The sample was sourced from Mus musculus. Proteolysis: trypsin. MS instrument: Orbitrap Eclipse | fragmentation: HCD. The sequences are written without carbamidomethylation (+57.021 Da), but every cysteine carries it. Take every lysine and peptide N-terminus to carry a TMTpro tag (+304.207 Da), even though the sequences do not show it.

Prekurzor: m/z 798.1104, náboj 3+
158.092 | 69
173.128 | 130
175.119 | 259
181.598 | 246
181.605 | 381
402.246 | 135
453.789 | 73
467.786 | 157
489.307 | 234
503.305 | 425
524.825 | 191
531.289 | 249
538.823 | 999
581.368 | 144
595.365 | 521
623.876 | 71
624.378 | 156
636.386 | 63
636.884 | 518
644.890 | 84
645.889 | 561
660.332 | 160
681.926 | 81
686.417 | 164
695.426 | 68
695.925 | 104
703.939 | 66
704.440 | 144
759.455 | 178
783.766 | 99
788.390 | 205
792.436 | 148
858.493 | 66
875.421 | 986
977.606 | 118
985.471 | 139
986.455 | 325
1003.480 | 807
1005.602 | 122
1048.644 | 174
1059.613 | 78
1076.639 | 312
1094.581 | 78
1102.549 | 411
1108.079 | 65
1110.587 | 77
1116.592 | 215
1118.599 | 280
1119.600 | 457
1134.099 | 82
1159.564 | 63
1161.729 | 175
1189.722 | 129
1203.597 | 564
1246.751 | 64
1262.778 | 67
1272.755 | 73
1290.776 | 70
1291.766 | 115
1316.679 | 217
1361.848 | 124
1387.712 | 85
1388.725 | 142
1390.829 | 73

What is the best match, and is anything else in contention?
RTLTGTAALTVQSQEENLR 0.99

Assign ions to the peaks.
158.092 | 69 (y1-NH3)
173.128 | 130 (n/a)
175.119 | 259 (y1)
181.598 | 246 (n/a)
181.605 | 381 (n/a)
402.246 | 135 (y3)
453.789 | 73 (n/a)
467.786 | 157 (b6^2+)
489.307 | 234 (n/a)
503.305 | 425 (b7^2+)
524.825 | 191 (n/a)
531.289 | 249 (y4)
538.823 | 999 (b8^2+)
581.368 | 144 (n/a)
595.365 | 521 (b9^2+)
623.876 | 71 (n/a)
624.378 | 156 (n/a)
636.386 | 63 (n/a)
636.884 | 518 (b10-H2O^2+)
644.890 | 84 (n/a)
645.889 | 561 (b10^2+)
660.332 | 160 (y5)
681.926 | 81 (n/a)
686.417 | 164 (b11-H2O^2+)
695.426 | 68 (b11^2+)
695.925 | 104 (b11^2+ iso1)
703.939 | 66 (n/a)
704.440 | 144 (n/a)
759.455 | 178 (b12^2+)
783.766 | 99 (n/a)
788.390 | 205 (y6)
792.436 | 148 (parent-NH3^3+)
858.493 | 66 (b14-NH3^2+)
875.421 | 986 (y7)
977.606 | 118 (a7)
985.471 | 139 (y8-H2O)
986.455 | 325 (y8-NH3)
1003.480 | 807 (y8)
1005.602 | 122 (b7)
1048.644 | 174 (a8)
1059.613 | 78 (b8-NH3)
1076.639 | 312 (b8)
1094.581 | 78 (n/a)
1102.549 | 411 (y9)
1108.079 | 65 (n/a)
1110.587 | 77 (n/a)
1116.592 | 215 (n/a)
1118.599 | 280 (n/a)
1119.600 | 457 (n/a)
1134.099 | 82 (n/a)
1159.564 | 63 (n/a)
1161.729 | 175 (a9)
1189.722 | 129 (b9)
1203.597 | 564 (y10)
1246.751 | 64 (n/a)
1262.778 | 67 (a10)
1272.755 | 73 (b10-H2O)
1290.776 | 70 (b10)
1291.766 | 115 (n/a)
1316.679 | 217 (y11)
1361.848 | 124 (n/a)
1387.712 | 85 (y12)
1388.725 | 142 (y12 iso1)
1390.829 | 73 (n/a)

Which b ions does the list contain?
b6, b7, b8, b9, b10, b11 and b12.

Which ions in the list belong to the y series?
y1, y3, y4, y5, y6, y7, y8, y9, y10, y11 and y12.